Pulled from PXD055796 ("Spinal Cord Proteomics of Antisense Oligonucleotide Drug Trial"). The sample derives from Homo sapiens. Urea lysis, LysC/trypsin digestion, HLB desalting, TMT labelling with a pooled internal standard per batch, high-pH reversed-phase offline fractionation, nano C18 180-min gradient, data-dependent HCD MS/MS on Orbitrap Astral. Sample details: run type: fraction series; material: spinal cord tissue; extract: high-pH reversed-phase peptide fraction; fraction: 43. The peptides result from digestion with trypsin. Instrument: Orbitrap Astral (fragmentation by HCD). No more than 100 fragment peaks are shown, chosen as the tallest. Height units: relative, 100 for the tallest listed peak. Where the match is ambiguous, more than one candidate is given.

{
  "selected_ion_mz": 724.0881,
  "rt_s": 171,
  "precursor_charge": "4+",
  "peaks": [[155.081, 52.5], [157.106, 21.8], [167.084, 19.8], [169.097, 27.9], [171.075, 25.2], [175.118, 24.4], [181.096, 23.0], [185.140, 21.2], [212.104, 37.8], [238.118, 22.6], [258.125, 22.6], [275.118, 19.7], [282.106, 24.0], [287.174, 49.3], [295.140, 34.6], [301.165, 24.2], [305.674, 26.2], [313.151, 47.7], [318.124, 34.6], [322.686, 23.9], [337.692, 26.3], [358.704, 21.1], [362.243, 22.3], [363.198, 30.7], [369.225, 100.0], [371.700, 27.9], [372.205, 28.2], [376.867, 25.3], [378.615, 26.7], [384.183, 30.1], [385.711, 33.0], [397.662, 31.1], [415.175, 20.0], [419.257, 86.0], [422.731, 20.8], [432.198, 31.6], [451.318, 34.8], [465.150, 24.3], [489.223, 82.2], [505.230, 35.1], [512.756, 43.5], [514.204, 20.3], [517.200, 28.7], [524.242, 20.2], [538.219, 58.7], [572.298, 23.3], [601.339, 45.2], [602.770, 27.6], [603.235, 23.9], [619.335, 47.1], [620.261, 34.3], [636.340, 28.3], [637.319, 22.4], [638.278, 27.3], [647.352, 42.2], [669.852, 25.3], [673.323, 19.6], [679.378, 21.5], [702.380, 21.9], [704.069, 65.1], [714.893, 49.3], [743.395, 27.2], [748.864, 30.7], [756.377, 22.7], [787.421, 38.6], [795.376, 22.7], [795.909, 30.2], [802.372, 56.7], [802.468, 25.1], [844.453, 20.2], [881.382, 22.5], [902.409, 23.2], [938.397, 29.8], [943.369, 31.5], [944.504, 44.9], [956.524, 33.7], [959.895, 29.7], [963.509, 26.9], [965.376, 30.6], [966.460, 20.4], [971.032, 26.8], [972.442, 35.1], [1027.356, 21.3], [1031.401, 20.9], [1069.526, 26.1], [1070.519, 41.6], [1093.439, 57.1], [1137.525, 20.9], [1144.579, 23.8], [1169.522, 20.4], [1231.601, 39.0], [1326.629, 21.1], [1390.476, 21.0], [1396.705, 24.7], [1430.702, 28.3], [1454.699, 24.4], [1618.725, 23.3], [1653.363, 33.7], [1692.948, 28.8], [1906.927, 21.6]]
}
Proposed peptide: [+304.2071]-NPGTSTTPSQPNSAGVQDTEMGPC[+57.0215]R, 90%
Calculated mass: 2892.3303 Da
Precursor mass error: -2.4 ppm
Intensity explained: 18%
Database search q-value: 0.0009
Protein: Insulin-like growth factor-binding protein 6 (IGFBP6, P24592)
Protein positions: 140-164
Taxon: Homo sapiens
Observed mass: 2892.323 Da
Ions assigned:
- y1-H2O, 157.106
- y1, 175.118
- y2-NH3, 318.124
- y3-NH3, 415.175
- b1, 419.257
- y3, 432.198
- y4, 489.223
- y9-H2O^2, 538.219
- y5-NH3, 603.235
- y5, 620.261
- b5-H2O, 743.395
- b6-H2O, 844.453
- b7, 963.509
- y8, 965.376
- y9, 1093.439